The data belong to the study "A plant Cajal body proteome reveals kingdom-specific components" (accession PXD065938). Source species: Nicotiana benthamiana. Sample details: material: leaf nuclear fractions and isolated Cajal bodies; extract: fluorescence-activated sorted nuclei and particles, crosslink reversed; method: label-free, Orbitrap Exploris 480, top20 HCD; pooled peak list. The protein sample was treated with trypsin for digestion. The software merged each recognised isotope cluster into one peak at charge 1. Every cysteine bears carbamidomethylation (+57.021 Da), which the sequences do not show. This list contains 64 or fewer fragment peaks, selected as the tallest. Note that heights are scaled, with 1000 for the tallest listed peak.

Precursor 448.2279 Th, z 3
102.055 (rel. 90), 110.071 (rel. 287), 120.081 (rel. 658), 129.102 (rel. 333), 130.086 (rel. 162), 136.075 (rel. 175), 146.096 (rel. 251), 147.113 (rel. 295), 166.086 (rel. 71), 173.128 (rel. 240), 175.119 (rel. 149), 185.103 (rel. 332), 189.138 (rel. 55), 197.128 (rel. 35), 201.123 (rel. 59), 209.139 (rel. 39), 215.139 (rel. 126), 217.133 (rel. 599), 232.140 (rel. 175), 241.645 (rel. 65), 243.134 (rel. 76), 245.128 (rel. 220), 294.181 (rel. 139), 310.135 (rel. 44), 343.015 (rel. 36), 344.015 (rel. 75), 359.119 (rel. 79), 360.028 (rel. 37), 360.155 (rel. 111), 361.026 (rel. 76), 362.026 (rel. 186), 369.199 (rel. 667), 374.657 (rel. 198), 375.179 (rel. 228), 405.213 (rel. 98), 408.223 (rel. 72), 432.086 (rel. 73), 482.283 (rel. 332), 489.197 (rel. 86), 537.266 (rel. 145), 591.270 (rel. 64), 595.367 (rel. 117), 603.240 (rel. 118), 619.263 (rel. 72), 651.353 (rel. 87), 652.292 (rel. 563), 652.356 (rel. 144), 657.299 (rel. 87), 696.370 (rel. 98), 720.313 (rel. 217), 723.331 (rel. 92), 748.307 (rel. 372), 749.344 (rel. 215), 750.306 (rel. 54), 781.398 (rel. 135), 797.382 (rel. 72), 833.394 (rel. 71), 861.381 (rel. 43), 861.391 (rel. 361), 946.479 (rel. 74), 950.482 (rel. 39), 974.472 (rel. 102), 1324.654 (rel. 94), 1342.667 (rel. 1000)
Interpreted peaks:
- 175.119: y_1 +R
- 232.140: y_2 +G
- 369.199: y_3 +H
- 185.103: y_3 2+
- 482.283: y_4 +I
- 241.645: y_4 2+
- 595.367: y_5 +L
- 619.263: b_4
- 310.135: b_4 2+
- 748.307: b_5 +E
- 374.657: b_5 2+
- 861.391: b_6 +L
- 974.472: b_7 +I
- 146.096: a_1
- 591.270: a_4
- 720.313: a_5
- 833.394: a_6
- 946.479: a_7
- 1342.667: prec
- 102.055: E immonium
- 110.071: H immonium
- 120.081: F immonium
Proposed peptides:
1) [+26.0157]-FRECELIHGR	60%
2) something unlisted	40%
Measured neutral mass: 1341.662 Da